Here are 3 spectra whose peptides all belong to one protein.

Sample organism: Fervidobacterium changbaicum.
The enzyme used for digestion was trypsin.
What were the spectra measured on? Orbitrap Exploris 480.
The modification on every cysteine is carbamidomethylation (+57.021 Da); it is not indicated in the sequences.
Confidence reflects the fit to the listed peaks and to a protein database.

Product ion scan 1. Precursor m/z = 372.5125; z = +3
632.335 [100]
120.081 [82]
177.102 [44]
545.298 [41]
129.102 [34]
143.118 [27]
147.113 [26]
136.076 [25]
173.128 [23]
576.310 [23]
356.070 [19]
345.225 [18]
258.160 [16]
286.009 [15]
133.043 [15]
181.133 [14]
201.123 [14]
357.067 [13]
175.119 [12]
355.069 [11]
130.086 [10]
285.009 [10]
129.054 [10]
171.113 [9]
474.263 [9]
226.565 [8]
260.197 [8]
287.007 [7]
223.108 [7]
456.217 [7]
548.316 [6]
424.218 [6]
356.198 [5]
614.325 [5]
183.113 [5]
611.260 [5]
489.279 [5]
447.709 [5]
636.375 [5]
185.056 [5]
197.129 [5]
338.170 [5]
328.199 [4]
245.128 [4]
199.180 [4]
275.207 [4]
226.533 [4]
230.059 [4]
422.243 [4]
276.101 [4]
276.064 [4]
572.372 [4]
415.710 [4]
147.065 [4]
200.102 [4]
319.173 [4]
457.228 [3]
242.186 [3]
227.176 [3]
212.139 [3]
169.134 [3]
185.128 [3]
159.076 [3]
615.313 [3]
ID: GFCDTLM[+15.9949]KK
Certainty: 99%
Other candidates: -
Explained peaks: 147.11 y1, 275.21 y2, 422.24 y3, 636.38 y5, 456.22 y7^2+, 129.10 y1-H2O, 130.09 y1-NH3, 572.37 y5-CH4SO, 424.22 y7-CH4SO^2+, 447.71 y7-NH3^2+, 177.10 a2, 120.08 immonium F, 133.04 immonium C(cam)

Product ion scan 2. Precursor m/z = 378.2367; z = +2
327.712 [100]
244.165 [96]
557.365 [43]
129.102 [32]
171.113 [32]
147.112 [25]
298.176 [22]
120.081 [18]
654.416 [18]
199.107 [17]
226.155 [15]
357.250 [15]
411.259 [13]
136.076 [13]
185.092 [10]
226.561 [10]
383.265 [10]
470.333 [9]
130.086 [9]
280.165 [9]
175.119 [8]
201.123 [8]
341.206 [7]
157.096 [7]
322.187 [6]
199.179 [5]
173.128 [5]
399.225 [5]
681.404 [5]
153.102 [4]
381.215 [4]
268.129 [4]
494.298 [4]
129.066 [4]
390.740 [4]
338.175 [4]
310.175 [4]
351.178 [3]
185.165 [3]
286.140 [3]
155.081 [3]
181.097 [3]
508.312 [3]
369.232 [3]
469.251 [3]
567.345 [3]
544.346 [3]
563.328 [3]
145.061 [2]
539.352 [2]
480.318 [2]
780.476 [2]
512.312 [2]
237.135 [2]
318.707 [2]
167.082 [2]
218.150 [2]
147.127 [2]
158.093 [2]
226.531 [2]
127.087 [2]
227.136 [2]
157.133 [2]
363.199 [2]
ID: TPSLLPK
Certainty: 99%
Other candidates: -
Explained peaks: 147.11 y1, 244.17 y2, 357.25 y3, 470.33 y4, 557.37 y5, 654.42 y6, 327.71 y6^2+, 199.11 b2, 286.14 b3, 399.23 b4, 512.31 b5, 129.10 y1-H2O, 130.09 y1-NH3, 226.16 y2-H2O, 227.14 y2-NH3, 539.35 y5-H2O, 318.71 y6-H2O^2+, 181.10 b2-H2O, 268.13 b3-H2O, 381.22 b4-H2O, 494.30 b5-H2O, 171.11 a2, 369.23 parent-H2O^2+, 157.10 PS-CO internal, 167.08 PS-H2O internal, 173.13 SL-CO internal, 185.09 PS internal, 201.12 SL internal, 280.17 PSL-H2O internal, 298.18 PSL internal, 411.26 PSLL internal, 508.31 PSLLP internal

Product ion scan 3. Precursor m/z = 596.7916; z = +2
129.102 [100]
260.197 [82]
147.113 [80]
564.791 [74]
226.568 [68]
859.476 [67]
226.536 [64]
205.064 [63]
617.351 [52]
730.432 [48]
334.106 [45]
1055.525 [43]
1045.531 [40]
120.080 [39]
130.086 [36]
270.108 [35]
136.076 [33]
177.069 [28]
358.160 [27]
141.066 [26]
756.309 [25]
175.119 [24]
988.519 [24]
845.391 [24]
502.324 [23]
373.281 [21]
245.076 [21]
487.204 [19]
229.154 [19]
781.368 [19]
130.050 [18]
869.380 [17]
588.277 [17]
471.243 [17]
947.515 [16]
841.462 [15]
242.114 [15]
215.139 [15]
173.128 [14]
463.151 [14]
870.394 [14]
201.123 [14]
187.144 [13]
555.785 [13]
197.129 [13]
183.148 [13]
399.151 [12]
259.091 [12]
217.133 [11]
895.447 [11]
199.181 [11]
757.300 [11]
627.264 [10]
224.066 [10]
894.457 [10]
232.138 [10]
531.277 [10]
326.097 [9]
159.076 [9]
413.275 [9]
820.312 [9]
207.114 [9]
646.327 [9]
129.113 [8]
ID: M[+15.9949]GEEIDEILK
Certainty: 99%
Other candidates: -
Explained peaks: 147.11 y1, 260.20 y2, 373.28 y3, 502.32 y4, 617.35 y5, 730.43 y6, 859.48 y7, 988.52 y8, 1045.53 y9, 205.06 b2, 334.11 b3, 463.15 b4, 129.10 y1-H2O, 130.09 y1-NH3, 841.46 y7-H2O, 141.07 b2-CH4SO, 270.11 b3-CH4SO, 399.15 b4-CH4SO, 627.26 b6-CH4SO, 756.31 b7-CH4SO, 177.07 a2, 564.79 parent-CH4SO^2+, 588.28 parent-NH3^2+, 358.16 EID internal, 471.24 IDEI internal, 487.20 EEID internal

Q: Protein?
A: DAK2 domain-containing protein (CBS1_08250, A0ABX5QTW3).

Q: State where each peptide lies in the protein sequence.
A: GFCDTLMKK (93-101), TPSLLPK (170-176), MGEEIDEILK (416-425).

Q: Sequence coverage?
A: 26/538 residues (5%).